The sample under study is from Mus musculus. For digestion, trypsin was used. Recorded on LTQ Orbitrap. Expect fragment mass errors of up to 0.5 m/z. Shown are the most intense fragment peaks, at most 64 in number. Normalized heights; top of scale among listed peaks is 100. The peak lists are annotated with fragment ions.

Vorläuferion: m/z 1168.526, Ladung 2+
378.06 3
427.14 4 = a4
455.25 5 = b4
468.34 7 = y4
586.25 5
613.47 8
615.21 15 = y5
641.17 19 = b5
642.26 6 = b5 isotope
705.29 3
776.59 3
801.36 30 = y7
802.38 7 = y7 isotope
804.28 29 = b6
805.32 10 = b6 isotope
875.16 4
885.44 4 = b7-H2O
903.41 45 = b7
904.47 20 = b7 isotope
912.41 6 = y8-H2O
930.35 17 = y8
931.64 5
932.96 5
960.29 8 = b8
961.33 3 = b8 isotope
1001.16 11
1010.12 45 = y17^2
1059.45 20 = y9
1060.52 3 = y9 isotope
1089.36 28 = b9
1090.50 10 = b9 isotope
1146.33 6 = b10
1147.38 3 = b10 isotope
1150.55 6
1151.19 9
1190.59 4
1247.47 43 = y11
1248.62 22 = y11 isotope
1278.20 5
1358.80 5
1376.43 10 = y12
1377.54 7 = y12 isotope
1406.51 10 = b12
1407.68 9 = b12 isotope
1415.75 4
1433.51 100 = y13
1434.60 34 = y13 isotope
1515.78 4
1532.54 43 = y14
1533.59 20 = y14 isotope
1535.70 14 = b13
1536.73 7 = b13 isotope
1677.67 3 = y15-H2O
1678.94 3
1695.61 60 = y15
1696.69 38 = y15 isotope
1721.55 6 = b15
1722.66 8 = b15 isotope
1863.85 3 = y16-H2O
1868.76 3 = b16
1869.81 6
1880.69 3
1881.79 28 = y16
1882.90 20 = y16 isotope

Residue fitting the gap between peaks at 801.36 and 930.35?
Subtraction gives 128.99, which matches the residue mass of glutamate (E) (129.04).

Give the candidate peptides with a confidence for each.
1. AFVHWYVGEGMEEGEFSEAR[+6.0201] - almost certain

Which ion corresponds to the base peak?
m/z 1433.51 is identified as y13, representing the last 13 residues (GEGMEEGEFSEAR), charge 1+.

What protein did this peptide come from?
Tubulin alpha-1A chain (Tuba1a, P68369), residues 403 to 422; the same sequence is also encoded elsewhere (other genes: 6).

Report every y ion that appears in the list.
y4, y5, y7, y8, y9, y11, y12, y13, y14, y15, y16 and y17.

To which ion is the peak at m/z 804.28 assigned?
At m/z 804.28 the ion is b6, which denotes the first 6 residues (AFVHWY), charge 1+.